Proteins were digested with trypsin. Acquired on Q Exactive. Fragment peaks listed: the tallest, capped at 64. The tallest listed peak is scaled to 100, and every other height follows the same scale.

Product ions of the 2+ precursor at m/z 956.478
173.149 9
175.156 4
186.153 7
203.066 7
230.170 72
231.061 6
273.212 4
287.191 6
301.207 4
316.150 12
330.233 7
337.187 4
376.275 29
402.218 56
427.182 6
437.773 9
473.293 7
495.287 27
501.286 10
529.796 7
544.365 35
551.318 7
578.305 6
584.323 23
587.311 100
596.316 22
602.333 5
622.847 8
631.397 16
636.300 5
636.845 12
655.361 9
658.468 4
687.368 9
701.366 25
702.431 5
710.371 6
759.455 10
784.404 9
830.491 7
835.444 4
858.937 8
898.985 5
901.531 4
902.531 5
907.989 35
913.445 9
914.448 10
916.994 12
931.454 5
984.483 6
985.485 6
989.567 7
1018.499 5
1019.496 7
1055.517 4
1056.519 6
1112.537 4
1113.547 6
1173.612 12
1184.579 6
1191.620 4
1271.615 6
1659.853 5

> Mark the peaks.
230.170: intact tag, 287.191: b1, 376.275: y1, 402.218: b2, 473.293: a3, 501.286: b3, 544.365: y3, 584.323: b4-H3PO4, 631.397: y4, 655.361: b5-H3PO4, 702.431: y5, 759.455: y6, 784.404: b6-H3PO4, 830.491: y7, 901.531: y8, 902.531: y8 iso1, 913.445: b7-H3PO4, 914.448: b7-H3PO4 iso1, 984.483: b8-H3PO4, 985.485: b8-H3PO4 iso1, 1055.517: b9-H3PO4, 1056.519: b9-H3PO4 iso1, 1112.537: b10-H3PO4

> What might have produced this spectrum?
1. [TMT6plex]-GDVT[Phospho]AEEAAGASPAK[TMT6plex]: 0.99

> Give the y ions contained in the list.
y1, y3, y4, y5, y6, y7 and y8.

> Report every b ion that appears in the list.
b1, b2 and b3.